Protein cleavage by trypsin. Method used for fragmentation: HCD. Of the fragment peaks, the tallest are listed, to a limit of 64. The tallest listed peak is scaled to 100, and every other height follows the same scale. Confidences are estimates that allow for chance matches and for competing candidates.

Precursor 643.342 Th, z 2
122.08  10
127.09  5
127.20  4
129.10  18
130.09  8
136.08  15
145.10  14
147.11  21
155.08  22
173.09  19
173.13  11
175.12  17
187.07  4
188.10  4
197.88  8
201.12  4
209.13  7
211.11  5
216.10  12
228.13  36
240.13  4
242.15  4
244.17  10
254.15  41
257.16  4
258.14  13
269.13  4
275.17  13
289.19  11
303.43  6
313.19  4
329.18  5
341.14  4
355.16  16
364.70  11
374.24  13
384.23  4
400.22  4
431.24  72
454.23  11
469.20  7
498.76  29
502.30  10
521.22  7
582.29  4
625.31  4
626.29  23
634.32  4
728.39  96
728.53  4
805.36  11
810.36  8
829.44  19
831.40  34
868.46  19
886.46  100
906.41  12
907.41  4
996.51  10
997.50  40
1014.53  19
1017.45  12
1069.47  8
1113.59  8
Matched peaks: 147.11 is y1 +K | 275.17 is y2 +Q | 374.24 is y3 +V | 502.30 is y4 +Q | 728.39 is y6 +PE | 364.70 is y6 2+ | 829.44 is y7 +T | 886.46 is y8 +G | 1014.53 is y9 +Q | 1113.59 is y10 +V | 173.09 is b2 +AT | 400.22 is b4 +VQ | 129.10 is y1-H2O | 130.09 is y1-NH3 | 257.16 is y2-H2O | 258.14 is y2-NH3 | 868.46 is y8-H2O | 996.51 is y9-H2O | 997.50 is y9-NH3 | 498.76 is y9-H2O 2+ | 155.08 is b2-H2O | 254.15 is b3-H2O | 145.10 is a2 | 244.17 is a3 | 173.13 is internal-TV-CO | 201.12 is internal-TV | 228.13 is internal-VQ | 329.18 is internal-TVQ | 355.16 is internal-PEQ | 454.23 is internal-PEQV | 582.29 is internal-PEQVQ
Candidate: ATVQGTPEQVQK, confident
Formula: C54H92N16O20; Calculated monoisotopic mass: 1284.6674 Da; Share of listed intensity explained: 65%; Backbone bonds with an ion: 9 of 11; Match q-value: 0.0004; Protein match: Far upstream element-binding protein 3 (FUBP3, A0A2B4SA51); Residues: 359-370; Organism: Stylophora pistillata; Termini: one end was not made by the enzyme; Residues whose order the peaks leave open: A1-T2, P7-E8